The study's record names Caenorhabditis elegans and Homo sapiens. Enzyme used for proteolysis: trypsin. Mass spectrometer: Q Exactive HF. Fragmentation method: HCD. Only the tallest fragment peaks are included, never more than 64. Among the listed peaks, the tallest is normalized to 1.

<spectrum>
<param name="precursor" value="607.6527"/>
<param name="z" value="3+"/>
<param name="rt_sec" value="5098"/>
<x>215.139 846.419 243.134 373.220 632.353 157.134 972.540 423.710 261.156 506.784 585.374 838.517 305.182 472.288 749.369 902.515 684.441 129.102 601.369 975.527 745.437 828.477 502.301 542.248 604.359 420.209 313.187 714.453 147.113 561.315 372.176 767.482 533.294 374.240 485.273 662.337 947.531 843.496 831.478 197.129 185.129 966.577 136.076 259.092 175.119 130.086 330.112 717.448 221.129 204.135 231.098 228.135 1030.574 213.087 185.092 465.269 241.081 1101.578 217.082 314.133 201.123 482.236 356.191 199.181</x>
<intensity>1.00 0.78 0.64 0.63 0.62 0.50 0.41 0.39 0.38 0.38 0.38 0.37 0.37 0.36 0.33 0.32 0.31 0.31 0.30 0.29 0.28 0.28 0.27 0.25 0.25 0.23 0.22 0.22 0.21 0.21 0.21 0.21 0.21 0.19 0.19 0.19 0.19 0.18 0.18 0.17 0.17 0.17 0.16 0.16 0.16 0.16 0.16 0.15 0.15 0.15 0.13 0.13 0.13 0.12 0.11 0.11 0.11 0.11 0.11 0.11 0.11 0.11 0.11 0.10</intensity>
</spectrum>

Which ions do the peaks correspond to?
[(129.102, "y(1)-H2O"), (130.086, "y(1)-NH3"), (136.076, "Imm-Y"), (147.113, "y(1)"), (204.135, "y(2)"), (305.182, "y(3)"), (313.187, "int QAL"), (314.133, "int EPS"), (373.220, "b(6) 2+"), (420.209, "y(4)"), (423.710, "y(8) 2+"), (533.294, "y(5)"), (542.248, "int PSELD"), (561.315, "b(4)"), (604.359, "a(5)"), (632.353, "b(5)"), (662.337, "y(6)"), (745.437, "b(6)"), (749.369, "y(7)"), (828.477, "b(7)-H2O"), (846.419, "y(8)"), (947.531, "a(8)"), (975.527, "b(8)")]

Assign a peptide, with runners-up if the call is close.
IRYQALTEPSELDTGK
Chance of being right: 99%

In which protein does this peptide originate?
Heat shock protein 90 (hsp-90, Q18688, Caenorhabditis elegans), residues 47 to 62.

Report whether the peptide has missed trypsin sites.
1, after R2.

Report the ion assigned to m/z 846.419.
m/z 846.419: y(8), the last 8 residues (PSELDTGK), charge 1+.

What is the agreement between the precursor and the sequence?
Calculated m/z: 607.6511; error: +2.6 ppm.